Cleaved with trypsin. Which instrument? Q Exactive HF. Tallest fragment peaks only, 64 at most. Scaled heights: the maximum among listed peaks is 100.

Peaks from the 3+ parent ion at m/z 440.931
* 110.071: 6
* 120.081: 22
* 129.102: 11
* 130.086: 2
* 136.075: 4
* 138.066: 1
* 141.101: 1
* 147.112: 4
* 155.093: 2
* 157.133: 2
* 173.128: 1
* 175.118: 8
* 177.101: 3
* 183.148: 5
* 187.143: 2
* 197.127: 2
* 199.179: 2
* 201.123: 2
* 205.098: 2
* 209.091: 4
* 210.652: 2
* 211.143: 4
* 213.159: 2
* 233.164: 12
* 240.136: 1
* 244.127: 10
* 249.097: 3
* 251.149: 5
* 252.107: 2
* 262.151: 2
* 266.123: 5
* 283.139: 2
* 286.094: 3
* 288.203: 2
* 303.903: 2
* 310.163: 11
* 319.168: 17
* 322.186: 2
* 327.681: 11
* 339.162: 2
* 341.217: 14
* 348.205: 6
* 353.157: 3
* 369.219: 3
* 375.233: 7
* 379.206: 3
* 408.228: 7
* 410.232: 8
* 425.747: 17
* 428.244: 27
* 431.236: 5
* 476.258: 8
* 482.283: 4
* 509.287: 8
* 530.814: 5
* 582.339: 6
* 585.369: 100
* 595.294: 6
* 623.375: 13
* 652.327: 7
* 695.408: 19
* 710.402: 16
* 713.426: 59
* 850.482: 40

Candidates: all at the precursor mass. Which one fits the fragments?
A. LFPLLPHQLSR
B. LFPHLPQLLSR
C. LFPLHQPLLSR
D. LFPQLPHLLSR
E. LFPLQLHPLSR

Option C, LFPLHQPLLSR. Matched b and y ions: 7 for A, 6 for B, 9 for C, 5 for D and 7 for E.

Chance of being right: 0.99
Fragment ions:
110.071  immonium H
120.081  immonium F
173.128  LS-CO internal
175.118  y1
183.148  PL-CO internal
201.123  LS internal
211.143  PL internal
233.164  a2
251.149  LH internal
262.151  y2
266.123  HQ internal
375.233  y3
379.206  LHQ internal
408.228  b7-H2O²⁺
425.747  y7²⁺
476.258  PLHQ internal
482.283  y8²⁺
530.814  y9²⁺
585.369  y5
713.426  y6
850.482  y7